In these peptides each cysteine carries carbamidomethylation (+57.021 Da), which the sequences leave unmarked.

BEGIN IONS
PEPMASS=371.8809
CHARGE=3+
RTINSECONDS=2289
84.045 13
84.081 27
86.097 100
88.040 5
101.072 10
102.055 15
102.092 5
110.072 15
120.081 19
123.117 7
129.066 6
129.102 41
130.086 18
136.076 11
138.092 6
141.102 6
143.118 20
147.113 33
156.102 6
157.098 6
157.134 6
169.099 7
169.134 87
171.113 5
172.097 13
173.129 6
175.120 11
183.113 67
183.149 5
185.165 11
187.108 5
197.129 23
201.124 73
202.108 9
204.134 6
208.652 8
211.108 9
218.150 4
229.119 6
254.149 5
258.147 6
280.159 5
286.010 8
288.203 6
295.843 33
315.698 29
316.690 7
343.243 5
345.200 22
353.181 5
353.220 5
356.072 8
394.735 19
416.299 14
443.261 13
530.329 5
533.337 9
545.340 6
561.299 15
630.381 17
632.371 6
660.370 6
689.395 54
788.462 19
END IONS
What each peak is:
  147.113 y1
  416.299 y3
  208.652 y3++
  545.340 y4
  632.371 y5
  316.690 y5++
  689.395 y6
  345.200 y6++
  788.462 y7
  394.735 y7++
  443.261 y8++
  295.843 y8+++
  229.119 b2
  129.102 y1-H2O
  130.086 y1-NH3
  211.108 b2-H2O
  102.055 a1
  201.124 a2
  254.149 internal PVG
  353.220 internal VPVG
  84.045 imm(E-H2O)
  84.081 imm(K-NH3)
  86.097 imm(L/I)
Peptide call: EVPVGSEIRK (99%)
PTMs: none | Molecular formula: C48H84N14O16 | Calculated mass: 1112.6190 Da | Mass error: +1.7 ppm | Backbone bonds with an ion: 7 of 9 | Protein match: Fumarylacetoacetase (fah-1, Q94272)

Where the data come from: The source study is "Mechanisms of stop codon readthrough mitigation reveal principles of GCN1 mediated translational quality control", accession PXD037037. Organisms in this study: Caenorhabditis elegans and Homo sapiens. Peptides were produced with trypsin as the protease. Instrument: Q Exactive HF, HCD.